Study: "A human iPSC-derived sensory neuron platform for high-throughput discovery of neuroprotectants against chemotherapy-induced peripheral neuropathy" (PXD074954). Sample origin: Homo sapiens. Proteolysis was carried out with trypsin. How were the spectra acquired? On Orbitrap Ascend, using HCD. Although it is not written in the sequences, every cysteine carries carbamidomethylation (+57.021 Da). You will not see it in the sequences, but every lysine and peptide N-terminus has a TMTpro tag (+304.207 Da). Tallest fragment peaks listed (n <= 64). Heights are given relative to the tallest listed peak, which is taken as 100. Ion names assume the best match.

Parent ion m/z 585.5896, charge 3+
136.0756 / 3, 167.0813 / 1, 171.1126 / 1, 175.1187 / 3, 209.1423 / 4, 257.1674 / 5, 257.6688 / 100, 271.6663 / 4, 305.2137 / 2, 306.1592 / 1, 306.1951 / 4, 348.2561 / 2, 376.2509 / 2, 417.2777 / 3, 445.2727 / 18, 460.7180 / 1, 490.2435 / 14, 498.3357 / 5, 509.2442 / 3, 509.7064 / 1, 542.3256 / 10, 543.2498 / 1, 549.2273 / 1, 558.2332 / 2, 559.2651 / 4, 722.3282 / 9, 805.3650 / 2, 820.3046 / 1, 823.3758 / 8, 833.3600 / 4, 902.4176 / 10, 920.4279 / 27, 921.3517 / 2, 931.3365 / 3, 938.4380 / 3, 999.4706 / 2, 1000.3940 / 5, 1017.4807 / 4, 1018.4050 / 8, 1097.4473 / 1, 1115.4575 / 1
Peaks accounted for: 175.1187 [y1 +R], 306.1592 [y2 +M], 490.2435 [y4 +PS], 820.3046 [y6 +YS[Phospho]], 921.3517 [y7 +T], 1018.4050 [y8 +P], 509.7064 [y8^2], 1115.4575 [y9 +P], 558.2332 [y9^2], 376.2509 [b1 +A], 543.2498 [b2 +S[Phospho]], 559.2651 [y5-H3PO4], 722.3282 [y6-H3PO4], 823.3758 [y7-H3PO4], 920.4279 [y8-H3PO4], 1000.3940 [y8-H2O], 460.7180 [y8-H3PO4^2], 1017.4807 [y9-H3PO4], 1097.4473 [y9-H2O], 509.2442 [y9-H3PO4^2], 549.2273 [y9-H2O^2], 445.2727 [b2-H3PO4], 542.3256 [b3-H3PO4], 348.2561 [a1], 136.0756 [Imm-Y], 305.2137 [tag ion]
Best hit: AS[Phospho]PPPTYS[Phospho]PSMR
Reliability: 0.99
PTMs: phosphorylation on S2 and phosphorylation on S8 | Formula: C64[13C]7H114N16[15N]2O27P2S | Intensity explained: 48% | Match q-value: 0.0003 | Protein's organism: Homo sapiens